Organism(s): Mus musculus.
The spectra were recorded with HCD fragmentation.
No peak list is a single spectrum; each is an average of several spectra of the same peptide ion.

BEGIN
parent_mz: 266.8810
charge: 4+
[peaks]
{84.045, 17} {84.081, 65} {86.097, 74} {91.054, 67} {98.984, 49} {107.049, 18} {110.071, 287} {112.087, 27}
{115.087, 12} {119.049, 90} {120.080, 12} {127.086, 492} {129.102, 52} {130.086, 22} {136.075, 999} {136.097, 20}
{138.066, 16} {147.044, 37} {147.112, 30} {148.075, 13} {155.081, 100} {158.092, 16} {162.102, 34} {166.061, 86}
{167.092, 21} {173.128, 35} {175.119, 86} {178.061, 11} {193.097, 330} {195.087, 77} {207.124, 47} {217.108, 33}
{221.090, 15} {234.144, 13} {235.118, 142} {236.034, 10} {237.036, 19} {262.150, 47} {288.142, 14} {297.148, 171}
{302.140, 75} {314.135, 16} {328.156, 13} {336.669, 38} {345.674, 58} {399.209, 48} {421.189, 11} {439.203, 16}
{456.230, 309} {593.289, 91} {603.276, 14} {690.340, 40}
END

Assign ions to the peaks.
y1 +R (175.119) | y2 +S (262.150) | y3 +H (399.209) | y4 +G (456.230) | y5 +H (593.289) | y5^2 (297.148) | y6 +P (690.340) | y6^2 (345.674) | b2 +GY (221.090) | y1-NH3 (158.092) | y4-NH3 (439.203) | y5-H2O^2 (288.142) | y6-H2O^2 (336.669) | a2 (193.097) | internal-GP-CO (127.086) | internal-GP (155.081) | internal-HG-CO (167.092) | internal-HG (195.087) | internal-PH-CO (207.124) | internal-PH (235.118) | imm. H (110.071) | imm. R-NH3 (112.087) | imm. Y (136.075)

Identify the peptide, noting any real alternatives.
GYGPPHGHSR, probability 0.99

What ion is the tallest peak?
Assignment for m/z 136.075: imm. Y, i.e. the immonium ion of tyrosine.